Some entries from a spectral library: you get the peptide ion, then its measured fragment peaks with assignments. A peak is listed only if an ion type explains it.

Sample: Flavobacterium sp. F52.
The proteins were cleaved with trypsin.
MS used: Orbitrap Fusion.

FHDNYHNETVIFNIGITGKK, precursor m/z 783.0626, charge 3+
[570.726, 100] [b9-H2O++] [629.263, 92] [b10++] [685.801, 88] [b11++] [830.504, 81] [y8] [579.731, 79] [b9++] [529.209, 79] [b8++]
[620.259, 67] [b10-H2O++] [977.579, 61] [y9] [777.385, 54] [p-NH3+++] [1032.029, 50] [y18++] [716.467, 32] [y7] [603.379, 30] [y6]
[546.359, 25] [y5] [814.319, 25] [b6] [465.187, 25] [b7++ isotope] [759.340, 23] [b12++] [415.756, 22] [y8++] [464.684, 21] [b7++]
[835.959, 21] [y15++] [816.365, 20] [b13++] [285.135, 18] [b2] [433.270, 17] [y4] [1090.659, 16] [y10]
Reliability: confident, 99%

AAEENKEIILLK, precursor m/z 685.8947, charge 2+
[615.361, 100] [y10++ isotope] [885.427, 86] [b8] [614.857, 78] [y10++] [998.510, 76] [b9] [650.375, 64] [y11++] [772.347, 53] [b7]
[260.198, 45] [y2] [373.280, 45] [y3] [1099.669, 42] [y9] [606.357, 38] [y10-H2O++ isotope] [728.492, 29] [y6] [605.855, 28] [y10-H2O++]
[556.297, 23] [b10++] [486.362, 22] [y4] [1111.602, 21] [b10] [541.333, 18] [y9-H2O++] [856.584, 17] [y7] [499.759, 17] [b9++]
[469.298, 16] [int. EIIL] [755.324, 16] [b7-NH3] [754.330, 15] [b7-H2O] [599.446, 14] [y5] [970.627, 14] [y8]
Reliability: confident, 99%

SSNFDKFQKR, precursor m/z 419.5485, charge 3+
[411.231, 100] [y6++] [576.793, 92] [y9-NH3++] [533.272, 88] [y8-NH3++] [541.791, 87] [y8++] [578.341, 84] [y4] [585.307, 82] [y9++]
[484.766, 58] [y7++] [821.464, 39] [y6] [431.272, 38] [y3] [413.547, 36] [p-H2O+++] [576.306, 31] [y9-H2O++]
Reliability: confident, 99%